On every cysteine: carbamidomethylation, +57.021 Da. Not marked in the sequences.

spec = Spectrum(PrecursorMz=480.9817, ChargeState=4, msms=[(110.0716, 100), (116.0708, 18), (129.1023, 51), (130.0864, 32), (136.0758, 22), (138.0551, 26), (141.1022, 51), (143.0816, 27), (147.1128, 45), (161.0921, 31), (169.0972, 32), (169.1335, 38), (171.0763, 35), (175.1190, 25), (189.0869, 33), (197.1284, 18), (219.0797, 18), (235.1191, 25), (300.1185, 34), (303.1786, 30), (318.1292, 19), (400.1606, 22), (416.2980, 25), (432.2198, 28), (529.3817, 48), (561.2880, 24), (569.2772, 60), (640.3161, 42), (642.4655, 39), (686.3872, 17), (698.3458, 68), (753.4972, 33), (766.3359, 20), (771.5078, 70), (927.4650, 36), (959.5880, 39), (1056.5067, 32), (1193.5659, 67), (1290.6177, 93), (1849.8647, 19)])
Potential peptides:
1. APAM(ox)LMPHESTVAHEQR 65%
2. APAMLM(ox)PHESTVAHEQR 35%
Neutral mass: 1919.898 Da
Assignments for the first candidate: 110.0716 is imm H; 141.1022 is a2+; 161.0921 is internal ST-CO; 169.0972 is b2+; 171.0763 is internal ST-H2O; 175.1190 is y1+; 189.0869 is internal ST; 219.0797 is internal AM(ox); 235.1191 is internal PH; 300.1185 is internal EST-H2O; 303.1786 is y2+; 318.1292 is internal EST; 432.2198 is y3+; 569.2772 is y4+; 640.3161 is y5+; 927.4650 is y8+; 1056.5067 is y9+; 1193.5659 is y10+; 1290.6177 is y11+; 1849.8647 is y16+

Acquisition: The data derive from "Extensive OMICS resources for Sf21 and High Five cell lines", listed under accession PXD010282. Organisms in this study: Spodoptera frugiperda and Trichoplusia ni. Proteins were digested with trypsin. Fragment m/z values are singly charged equivalents where a charge could be assigned, and as recorded otherwise.